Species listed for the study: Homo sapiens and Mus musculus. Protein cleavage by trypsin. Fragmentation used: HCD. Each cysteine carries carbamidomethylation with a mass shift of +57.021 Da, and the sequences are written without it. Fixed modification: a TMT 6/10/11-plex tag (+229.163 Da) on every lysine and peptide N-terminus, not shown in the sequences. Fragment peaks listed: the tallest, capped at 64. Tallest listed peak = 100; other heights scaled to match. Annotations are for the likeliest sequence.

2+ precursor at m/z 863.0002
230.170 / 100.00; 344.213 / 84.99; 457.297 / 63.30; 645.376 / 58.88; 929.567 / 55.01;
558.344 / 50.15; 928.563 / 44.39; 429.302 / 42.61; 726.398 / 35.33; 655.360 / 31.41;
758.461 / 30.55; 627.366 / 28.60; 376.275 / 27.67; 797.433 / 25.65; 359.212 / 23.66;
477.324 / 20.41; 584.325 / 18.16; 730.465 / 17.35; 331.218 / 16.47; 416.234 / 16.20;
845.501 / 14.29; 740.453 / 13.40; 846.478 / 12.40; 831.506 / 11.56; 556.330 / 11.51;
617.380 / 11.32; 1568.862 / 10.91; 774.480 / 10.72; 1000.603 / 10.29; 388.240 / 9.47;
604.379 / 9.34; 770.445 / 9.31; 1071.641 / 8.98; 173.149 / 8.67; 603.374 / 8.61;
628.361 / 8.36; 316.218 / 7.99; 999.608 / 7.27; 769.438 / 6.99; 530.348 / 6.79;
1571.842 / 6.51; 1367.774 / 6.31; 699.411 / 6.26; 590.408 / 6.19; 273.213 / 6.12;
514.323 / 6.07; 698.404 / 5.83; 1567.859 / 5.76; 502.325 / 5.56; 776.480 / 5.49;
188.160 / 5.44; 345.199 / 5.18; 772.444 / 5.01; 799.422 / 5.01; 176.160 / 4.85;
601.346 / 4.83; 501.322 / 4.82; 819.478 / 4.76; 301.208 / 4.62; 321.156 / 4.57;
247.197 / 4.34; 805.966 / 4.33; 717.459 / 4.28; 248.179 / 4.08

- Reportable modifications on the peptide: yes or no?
  No, there is none to report.

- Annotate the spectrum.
  376.275 -> y1 +K, 477.324 -> y2 +T, 590.408 -> y3 +L, 831.506 -> y6 +GPS, 928.563 -> y7 +P, 999.608 -> y8 +A, 359.212 -> b1 +E, 416.234 -> b2 +G, 584.325 -> b4 +PA, 655.360 -> b5 +A, 726.398 -> b6 +A, 797.433 -> b7 +A, 331.218 -> a1, 388.240 -> a2, 556.330 -> a4, 627.366 -> a5, 698.404 -> a6, 769.438 -> a7, 230.170 -> cleaved tag

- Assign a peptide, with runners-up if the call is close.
  EGPAAAAPGPSLTK [very strong, 99%]